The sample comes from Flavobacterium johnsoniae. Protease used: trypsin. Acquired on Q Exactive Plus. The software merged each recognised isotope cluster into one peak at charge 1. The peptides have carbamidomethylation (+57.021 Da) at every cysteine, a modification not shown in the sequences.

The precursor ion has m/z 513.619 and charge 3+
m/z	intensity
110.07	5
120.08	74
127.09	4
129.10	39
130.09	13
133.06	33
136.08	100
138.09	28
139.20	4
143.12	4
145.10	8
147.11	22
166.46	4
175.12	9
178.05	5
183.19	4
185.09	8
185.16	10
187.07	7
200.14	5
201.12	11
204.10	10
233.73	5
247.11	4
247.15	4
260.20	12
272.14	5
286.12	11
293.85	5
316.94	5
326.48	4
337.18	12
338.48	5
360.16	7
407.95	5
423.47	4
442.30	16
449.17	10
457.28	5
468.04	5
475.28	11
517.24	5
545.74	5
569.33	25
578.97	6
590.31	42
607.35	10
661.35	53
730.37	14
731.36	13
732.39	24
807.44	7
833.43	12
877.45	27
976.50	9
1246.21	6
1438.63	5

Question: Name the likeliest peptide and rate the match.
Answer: KITVYTTAADTNLK
How sure: 0.99

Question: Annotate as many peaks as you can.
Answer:
mz,ion
147.11,y1
260.20,y2
475.28,y4
590.31,y5
661.35,y6
732.39,y7
442.30,b4
129.10,y1-H2O
130.09,y1-NH3
457.28,y4-H2O
136.08,imm Y

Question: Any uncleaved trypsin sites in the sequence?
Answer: 1 left uncut: after K1.

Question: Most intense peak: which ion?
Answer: The ion imm Y accounts for m/z 136.08: the immonium ion of tyrosine.

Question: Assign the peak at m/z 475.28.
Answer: Peak at m/z 475.28, assigned y4: the last 4 residues (TNLK), charge 1+.

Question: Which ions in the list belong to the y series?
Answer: y1, y2, y4, y5, y6 and y7.